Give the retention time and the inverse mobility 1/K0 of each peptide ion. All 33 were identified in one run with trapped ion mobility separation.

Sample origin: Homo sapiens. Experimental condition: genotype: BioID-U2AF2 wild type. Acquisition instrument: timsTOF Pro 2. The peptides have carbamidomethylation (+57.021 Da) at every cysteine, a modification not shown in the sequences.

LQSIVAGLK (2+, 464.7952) RT 56.0 min; 1/K0 = 0.821
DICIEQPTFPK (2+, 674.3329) RT 67.4 min; 1/K0 = 0.980
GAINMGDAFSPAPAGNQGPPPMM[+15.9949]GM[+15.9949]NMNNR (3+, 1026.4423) RT 69.5 min; 1/K0 = 1.057
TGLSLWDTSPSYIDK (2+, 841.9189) RT 78.3 min; 1/K0 = 1.097
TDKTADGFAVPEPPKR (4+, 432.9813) RT 43.5 min; 1/K0 = 0.826
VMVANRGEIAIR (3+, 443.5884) RT 44.2 min; 1/K0 = 0.821
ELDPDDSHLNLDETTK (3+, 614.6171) RT 54.4 min; 1/K0 = 0.873
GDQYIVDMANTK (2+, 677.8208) RT 55.9 min; 1/K0 = 0.992
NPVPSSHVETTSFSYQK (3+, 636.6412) RT 46.2 min; 1/K0 = 0.892
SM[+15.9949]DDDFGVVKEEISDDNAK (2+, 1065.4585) RT 59.7 min; 1/K0 = 1.199
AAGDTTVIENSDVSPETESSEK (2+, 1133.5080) RT 50.4 min; 1/K0 = 1.248
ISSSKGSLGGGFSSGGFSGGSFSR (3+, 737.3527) RT 57.8 min; 1/K0 = 0.931
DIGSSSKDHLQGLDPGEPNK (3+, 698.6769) RT 45.2 min; 1/K0 = 0.922
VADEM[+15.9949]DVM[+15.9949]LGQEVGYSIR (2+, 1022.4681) RT 66.9 min; 1/K0 = 1.177
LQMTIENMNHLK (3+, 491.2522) RT 56.4 min; 1/K0 = 0.841
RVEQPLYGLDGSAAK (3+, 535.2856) RT 48.6 min; 1/K0 = 0.866
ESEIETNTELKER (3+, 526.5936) RT 34.6 min; 1/K0 = 0.860
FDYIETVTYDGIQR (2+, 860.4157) RT 74.8 min; 1/K0 = 1.096
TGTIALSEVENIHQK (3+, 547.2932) RT 55.3 min; 1/K0 = 0.847
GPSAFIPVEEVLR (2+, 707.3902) RT 83.9 min; 1/K0 = 1.000
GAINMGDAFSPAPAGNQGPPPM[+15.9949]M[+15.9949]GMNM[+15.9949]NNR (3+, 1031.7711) RT 67.1 min; 1/K0 = 1.048
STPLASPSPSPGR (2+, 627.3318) RT 36.8 min; 1/K0 = 0.942
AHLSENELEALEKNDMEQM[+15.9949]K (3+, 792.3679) RT 56.2 min; 1/K0 = 0.964
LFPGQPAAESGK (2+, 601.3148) RT 43.2 min; 1/K0 = 0.928
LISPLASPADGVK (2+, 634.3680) RT 60.6 min; 1/K0 = 0.971
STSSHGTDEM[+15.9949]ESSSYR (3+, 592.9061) RT 26.8 min; 1/K0 = 0.825
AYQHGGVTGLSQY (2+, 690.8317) RT 47.0 min; 1/K0 = 0.987
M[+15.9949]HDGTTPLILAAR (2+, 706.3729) RT 51.5 min; 1/K0 = 1.024
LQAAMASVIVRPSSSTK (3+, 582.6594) RT 54.5 min; 1/K0 = 0.915
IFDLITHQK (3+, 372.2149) RT 56.4 min; 1/K0 = 0.725
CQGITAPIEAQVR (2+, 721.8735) RT 56.6 min; 1/K0 = 1.018
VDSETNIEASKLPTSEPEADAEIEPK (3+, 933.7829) RT 61.3 min; 1/K0 = 1.083
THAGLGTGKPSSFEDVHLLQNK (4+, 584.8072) RT 53.2 min; 1/K0 = 0.945